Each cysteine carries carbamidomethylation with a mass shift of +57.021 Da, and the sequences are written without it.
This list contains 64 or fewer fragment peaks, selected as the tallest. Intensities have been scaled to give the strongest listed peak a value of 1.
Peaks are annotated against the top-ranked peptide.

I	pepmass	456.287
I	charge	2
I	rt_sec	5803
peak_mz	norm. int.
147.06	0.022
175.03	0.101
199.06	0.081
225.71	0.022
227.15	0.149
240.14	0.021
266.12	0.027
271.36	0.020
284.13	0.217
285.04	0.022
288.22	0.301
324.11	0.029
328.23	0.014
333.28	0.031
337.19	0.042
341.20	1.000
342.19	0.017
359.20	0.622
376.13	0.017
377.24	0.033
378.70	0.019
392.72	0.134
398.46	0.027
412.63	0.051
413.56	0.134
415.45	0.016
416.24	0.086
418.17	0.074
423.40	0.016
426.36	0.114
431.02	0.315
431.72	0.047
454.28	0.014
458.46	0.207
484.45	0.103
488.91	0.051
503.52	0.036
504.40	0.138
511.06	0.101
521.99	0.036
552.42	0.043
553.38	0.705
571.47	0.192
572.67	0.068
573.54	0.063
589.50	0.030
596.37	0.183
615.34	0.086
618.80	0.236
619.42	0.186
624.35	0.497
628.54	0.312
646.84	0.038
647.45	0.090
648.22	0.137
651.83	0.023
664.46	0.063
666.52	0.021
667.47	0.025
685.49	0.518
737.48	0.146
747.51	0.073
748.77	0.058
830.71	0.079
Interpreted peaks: 175.03 -> y1, 288.22 -> y2, 359.20 -> y3, 458.46 -> y4, 571.47 -> y5, 628.54 -> y6, 685.49 -> y7, 392.72 -> y8 2+, 227.15 -> b2, 284.13 -> b3, 341.20 -> b4, 454.28 -> b5, 553.38 -> b6, 624.35 -> b7, 737.48 -> b8, 667.47 -> y7-H2O, 266.12 -> b3-H2O, 199.06 -> a2, 596.37 -> a7, 572.67 -> y5 iso1
Putative peptide: (fo)-VVGGLVALR
Certainty: 0.90
Modifications: formylation on the N-terminus
Matched intensity: 66%
Cleavages seen: 8 of 8
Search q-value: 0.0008
Protein: Coagulation factor XII (F12, P00748)
Species: Homo sapiens

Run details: The sample under study is from Homo sapiens. Sample conditions: material: blood plasma, immunodepleted of 14 abundant proteins. The enzyme used for digestion was trypsin. Spectra were recorded on LTQ Orbitrap Elite using CID fragmentation. Fragment tolerance: 0.5 m/z.